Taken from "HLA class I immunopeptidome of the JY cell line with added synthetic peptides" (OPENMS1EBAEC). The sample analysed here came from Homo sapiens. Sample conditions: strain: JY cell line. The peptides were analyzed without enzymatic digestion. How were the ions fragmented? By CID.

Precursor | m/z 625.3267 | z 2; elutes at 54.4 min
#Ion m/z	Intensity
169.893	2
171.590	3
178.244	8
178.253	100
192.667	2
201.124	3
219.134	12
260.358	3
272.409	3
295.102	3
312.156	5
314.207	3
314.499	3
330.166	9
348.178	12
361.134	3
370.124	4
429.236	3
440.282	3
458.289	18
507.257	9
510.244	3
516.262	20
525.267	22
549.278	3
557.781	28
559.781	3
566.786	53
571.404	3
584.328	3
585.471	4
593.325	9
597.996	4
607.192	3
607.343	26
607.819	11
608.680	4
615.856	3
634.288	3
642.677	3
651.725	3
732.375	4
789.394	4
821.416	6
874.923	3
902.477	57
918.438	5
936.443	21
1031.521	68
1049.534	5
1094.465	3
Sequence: SLIDM(ox)RGIETV
Certainty: very high
Formula: C52H92N14O19S | Precursor error: +0.4 ppm | Explained intensity: 59% | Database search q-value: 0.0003 | Protein: Structural maintenance of chromosomes protein 6 (SMC6, Q96SB8) | Protein's organism: Homo sapiens
Marked peaks: 201.12: b2; 219.13: y2; 314.21: b3; 330.17: y3-H2O; 348.18: y3; 429.24: b4; 507.26: b9-H2O 2+; 516.26: b9 2+; 525.27: y9 2+; 557.78: b10-H2O 2+; 566.79: b10 2+; 593.33: precursor-CH4SO 2+; 732.38: b6; 789.39: b7; 821.42: y7; 902.48: b8; 918.44: y8-H2O; 936.44: y8; 1031.52: b9; 1049.53: y9